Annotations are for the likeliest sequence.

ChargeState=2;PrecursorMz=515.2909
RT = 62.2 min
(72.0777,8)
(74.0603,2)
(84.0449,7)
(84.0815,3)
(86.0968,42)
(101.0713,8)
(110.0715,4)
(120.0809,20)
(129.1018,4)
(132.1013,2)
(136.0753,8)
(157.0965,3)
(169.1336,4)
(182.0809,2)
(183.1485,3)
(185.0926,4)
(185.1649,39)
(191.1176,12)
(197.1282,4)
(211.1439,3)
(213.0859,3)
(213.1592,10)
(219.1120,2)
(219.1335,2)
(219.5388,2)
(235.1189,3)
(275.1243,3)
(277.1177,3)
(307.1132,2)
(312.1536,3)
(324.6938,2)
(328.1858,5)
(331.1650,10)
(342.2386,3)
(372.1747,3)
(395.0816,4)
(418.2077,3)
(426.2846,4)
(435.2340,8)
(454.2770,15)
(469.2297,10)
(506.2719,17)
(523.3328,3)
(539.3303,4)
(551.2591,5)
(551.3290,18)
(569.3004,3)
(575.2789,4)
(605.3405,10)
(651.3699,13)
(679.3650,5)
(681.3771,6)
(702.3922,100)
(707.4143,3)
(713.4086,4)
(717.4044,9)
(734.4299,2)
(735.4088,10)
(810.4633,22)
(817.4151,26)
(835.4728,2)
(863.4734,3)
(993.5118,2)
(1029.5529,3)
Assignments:
y(1) +Y: 182.0809
y(3) +PR: 435.2340
y(4) +A: 506.2719
y(5) +V: 605.3405
y(6) +P: 702.3922
y(7) +D: 817.4151
b(2) +VI: 213.1592
b(3) +D: 328.1858
y(3)-NH3: 418.2077
a(2): 185.1649
PV-CO internal: 169.1336
PV internal: 197.1282
DP internal: 213.0859
DPV internal: 312.1536
imm. L/I: 86.0968
imm. Y: 136.0753
Hits:
1. VIDPVAPRY [99%]
Modifications: none; Matched intensity: 52%; Backbone bonds with an ion: 6 of 8; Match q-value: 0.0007; Source protein: Bifunctional glutamate/proline--tRNA ligase (EPRS1, P07814); Residues: 499-507; Neutral mass: 1028.567 Da; Order not shown by the fragments: V1-I2, P7-R8
Another precursor seems to contribute: SPRIPPSQF (2+), giving b(2) 185.0926, b(4) 454.2770, b(5) 551.3290, y(5) 575.2789, b(7) 735.4088, b(8) 863.4734

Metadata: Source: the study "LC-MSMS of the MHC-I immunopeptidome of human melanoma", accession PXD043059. organism=Homo sapiens. Sample details: extract: MHC class I immunoprecipitated peptides. Keep in mind that nobody digested this sample with a protease before measuring it. Run on orbitrap.